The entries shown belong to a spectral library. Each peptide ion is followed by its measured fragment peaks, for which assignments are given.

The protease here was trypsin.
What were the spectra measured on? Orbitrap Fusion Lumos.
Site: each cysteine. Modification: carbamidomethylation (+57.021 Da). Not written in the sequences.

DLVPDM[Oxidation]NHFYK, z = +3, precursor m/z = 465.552
129.099	12	?
130.086	7	y1-NH3
136.076	15	imm Y
141.102	4	?
147.112	13	y1
169.133	3	?
175.119	3	?
183.113	7	?
185.165	4	int. LV-CO
187.144	28	?
201.123	100	a2
213.087	6	int. PD
213.159	3	int. LV
215.139	11	?
217.137	6	?
229.118	39	b2
258.144	3	?
276.155	4	?
283.144	3	?
292.118	3	?
310.176	14	y2
343.208	8	?
351.167	4	?
360.029	4	?
362.026	20	?
365.650	3	?
369.176	6	?
379.648	5	?
387.187	5	?
405.196	4	?
432.086	11	?
447.183	3	?
457.241	10	y3
493.723	3	?
504.265	10	?
525.226	3	y8-H2O 2+
547.223	4	?
571.322	3	?
574.318	3	?
583.227	4	?
594.300	4	y4
603.334	9	?
611.223	20	int. PDM[Oxidation]NH
686.343	7	?
694.294	6	?
701.326	7	?
708.346	4	y5
716.415	26	?
721.045	12	?
730.296	4	?
758.290	12	int. PDM[Oxidation]NHF
768.223	3	?
783.365	5	?
791.376	9	y6-CH4SO
855.374	7	y6
857.352	4	?
889.386	3	?
906.409	23	y7-CH4SO
921.351	3	?
970.405	27	y7
1003.458	37	y8-CH4SO
1050.431	5	y8-NH3
1067.451	57	y8
1068.476	3	?
Estimated probability: 0.99

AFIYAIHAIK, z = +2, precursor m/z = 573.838
110.071	15	imm H
120.080	36	imm F
129.102	19	y1-H2O
130.086	8	y1-NH3
136.076	29	imm Y
147.112	19	y1
157.097	10	?
175.119	31	?
183.113	10	?
191.118	59	a2
197.128	6	?
200.139	25	?
201.087	10	?
201.123	12	?
209.103	10	?
215.139	15	?
219.113	59	b2
228.134	9	?
233.165	8	?
249.159	13	?
260.195	11	y2
277.117	7	?
277.155	8	?
288.202	8	?
314.171	16	?
322.187	17	int. AIH
325.187	6	?
331.235	8	y3
332.197	8	b3
359.240	13	?
393.224	12	int. AIHA
418.210	10	?
431.188	9	?
435.234	33	b8-H2O 2+
438.271	5	?
468.291	31	y4
485.255	15	?
506.305	7	?
548.318	31	?
556.288	42	?
568.301	8	?
581.375	11	y5
641.372	6	?
652.411	42	y6
654.337	15	?
661.402	56	?
669.369	39	?
701.349	5	?
704.376	6	?
747.375	12	?
751.388	33	?
774.485	37	?
782.448	8	?
815.475	100	y7
902.463	7	?
904.494	8	?
928.557	36	y8
978.493	21	?
999.521	10	?
1046.593	15	?
1263.645	11	?
1376.723	46	?
1491.755	84	?
1614.818	28	?
Estimated probability: 0.99

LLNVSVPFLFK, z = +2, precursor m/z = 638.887
120.076	45	?
129.102	26	y1-H2O
130.086	13	y1-NH3
136.076	33	?
147.112	19	y1
157.133	32	?
171.113	12	?
175.119	36	?
178.270	11	?
186.124	26	?
199.180	48	a2
201.123	36	?
207.113	71	?
213.086	12	?
214.118	15	?
215.139	15	?
227.175	26	b2
229.119	15	?
235.108	46	?
243.134	12	?
245.128	17	?
260.199	11	?
276.167	9	y2-H2O
283.140	10	?
294.183	13	y2
300.156	13	?
317.175	14	?
326.169	17	?
341.219	14	b3
358.212	18	?
369.223	29	?
369.248	54	?
407.264	25	y3
413.240	15	?
416.253	12	?
425.243	17	?
440.214	11	?
482.308	19	?
506.334	10	?
510.264	21	?
544.310	10	?
572.303	18	?
597.337	9	?
621.354	10	?
623.349	38	?
651.384	100	y5
722.319	11	?
750.451	17	y6
752.389	62	?
794.441	13	?
831.495	54	?
836.924	17	?
837.481	30	y7
865.475	55	?
891.463	19	?
893.953	14	?
914.513	20	?
945.537	32	?
980.503	89	?
1044.618	14	?
1050.590	20	y9
1093.595	35	?
1164.639	17	?
1429.723	68	?
Estimated probability: 0.99

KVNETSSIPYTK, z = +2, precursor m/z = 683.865
129.102	52	y1-H2O
130.086	8	y1-NH3
147.113	26	y1
183.149	26	?
200.176	3	a2
210.161	3	b2-H2O
211.144	12	b2-NH3
227.103	15	?
228.171	4	b2
230.150	9	y2-H2O
233.129	10	int. PY-CO
244.093	5	int. NE
248.161	38	y2
260.197	7	?
261.124	14	int. PY
310.104	3	?
325.187	3	b3-NH3
328.115	6	?
339.240	5	?
345.142	3	int. NET
355.070	6	?
357.250	83	?
359.030	12	?
362.172	16	int. PYT
379.163	3	?
407.156	10	?
411.224	12	y3
414.162	3	?
425.167	51	?
429.089	5	?
468.282	5	?
483.184	3	?
486.292	3	?
490.267	12	y4-H2O
501.195	6	?
508.277	100	y4
510.260	7	?
538.252	5	?
572.302	3	b5
596.268	3	?
614.281	5	?
621.355	4	y5
666.346	10	?
687.314	3	?
708.395	4	y6
728.358	9	b7-H2O
746.370	12	b7
783.287	5	?
795.428	12	y7
813.448	3	?
823.424	3	?
831.455	9	a8
841.440	14	b8-H2O
859.452	33	b8
896.473	13	y8
943.507	3	?
1025.516	7	y9
1120.560	3	?
1122.538	4	y10-NH3
1139.555	23	y10
1155.639	3	?
1238.631	10	y11
1249.591	3	?
1349.704	10	?
Estimated probability: 0.99

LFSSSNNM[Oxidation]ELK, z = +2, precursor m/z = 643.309
120.080	59	imm F
129.102	13	y1-H2O
130.086	7	y1-NH3
136.076	5	?
143.118	12	?
147.113	16	y1
171.113	5	?
207.113	7	int. FS-CO
221.104	4	?
230.096	6	?
233.165	84	a2
235.108	7	int. FS
239.114	8	?
244.130	5	?
258.089	5	?
260.197	7	y2
261.160	29	b2
284.172	5	?
348.193	4	b3
363.187	5	?
373.208	4	?
389.231	4	?
472.279	4	y4-CH4SO
475.145	5	?
536.278	5	y4
558.277	5	?
561.289	17	?
566.305	13	?
586.322	6	y5-CH4SO
634.820	12	?
650.322	6	y5
684.286	4	?
700.360	5	y6-CH4SO
708.352	10	?
726.359	5	?
764.361	6	y6
787.398	18	y7-CH4SO
823.410	5	?
834.399	9	?
851.393	22	y7
874.432	21	y8-CH4SO
881.442	11	?
894.435	4	?
927.411	4	?
938.428	25	y8
939.443	7	?
943.449	6	?
944.429	8	?
947.489	6	?
961.464	100	y9-CH4SO
972.408	4	?
974.451	5	?
1002.444	6	?
1007.455	7	y9-H2O
1008.440	8	y9-NH3
1009.456	7	?
1025.459	96	y9
1028.512	7	?
1035.446	4	?
1048.543	11	?
1108.526	13	y10-CH4SO
1115.556	14	?
1149.586	7	?
1172.526	16	y10
Estimated probability: 0.99